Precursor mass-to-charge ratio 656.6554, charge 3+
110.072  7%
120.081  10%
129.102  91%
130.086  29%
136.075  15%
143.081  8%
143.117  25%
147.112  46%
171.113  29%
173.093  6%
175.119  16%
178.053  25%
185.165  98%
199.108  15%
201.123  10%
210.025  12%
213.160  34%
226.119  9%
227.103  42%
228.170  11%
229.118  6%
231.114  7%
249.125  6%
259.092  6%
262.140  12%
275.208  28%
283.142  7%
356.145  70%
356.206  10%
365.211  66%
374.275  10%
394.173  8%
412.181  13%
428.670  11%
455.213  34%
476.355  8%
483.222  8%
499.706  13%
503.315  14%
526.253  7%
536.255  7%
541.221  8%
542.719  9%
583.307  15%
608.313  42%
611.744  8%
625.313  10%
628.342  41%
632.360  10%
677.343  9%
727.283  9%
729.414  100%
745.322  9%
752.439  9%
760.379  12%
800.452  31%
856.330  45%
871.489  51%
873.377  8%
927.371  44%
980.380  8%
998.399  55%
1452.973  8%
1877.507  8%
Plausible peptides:
1) KD[Dehydrated]GEEGEEAAVAAPEEVKK, probability 50%
2) KDGE[Dehydrated]EGEEAAVAAPEEVKK, probability 30%
3) none of these, probability 20%
The site of the modification is ambiguous.
Precursor neutral mass: 1966.944 Da
Labelled peaks (first sequence): y(6) = 729.414, y(1)-H2O = 129.102, internal PEE = 356.145, y(6)++ = 365.211, b(10) = 998.399, y(8) = 871.489, y(1) = 147.112, b(8) = 856.330, b(9) = 927.371, internal PE = 227.103, internal PEEV = 455.213, y(7) = 800.452, y(1)-NH3 = 130.086, internal AV = 171.113, y(2) = 275.208, internal AV-CO = 143.117, internal PE-CO = 199.108, internal PEEVK = 583.307, y(4) = 503.315, b(10)++ = 499.706, b(4) = 412.181, internal VK = 228.170, b(8)++ = 428.670, y(6)-H2O++ = 356.206, internal EV-CO = 201.123, y(5) = 632.360, y(3) = 374.275, y(13)-NH3++ = 677.343, b(7) = 727.283, b(2) = 226.119, b(5) = 541.221, b(4)-H2O = 394.173, b(10)-H2O = 980.380, internal AA = 143.081, b(3) = 283.142, internal EV = 229.118, internal EE = 259.092

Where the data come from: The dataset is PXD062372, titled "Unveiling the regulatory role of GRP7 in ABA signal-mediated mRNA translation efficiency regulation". The origin of the sample is Arabidopsis thaliana. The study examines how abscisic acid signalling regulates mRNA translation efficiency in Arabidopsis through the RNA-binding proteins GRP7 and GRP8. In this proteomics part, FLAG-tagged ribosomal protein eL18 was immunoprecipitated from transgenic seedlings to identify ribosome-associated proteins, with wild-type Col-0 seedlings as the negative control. The sample: material: seedlings, 3 days old; strain: Col-0; genotype: pACTIN2::FLAG-eL18y transgenic; extract: anti-FLAG immunoprecipitate; method: in-gel digest, nanoLC-MS/MS Q Exactive. Cleavage enzyme: trypsin. For these spectra the fragmentation method was HCD.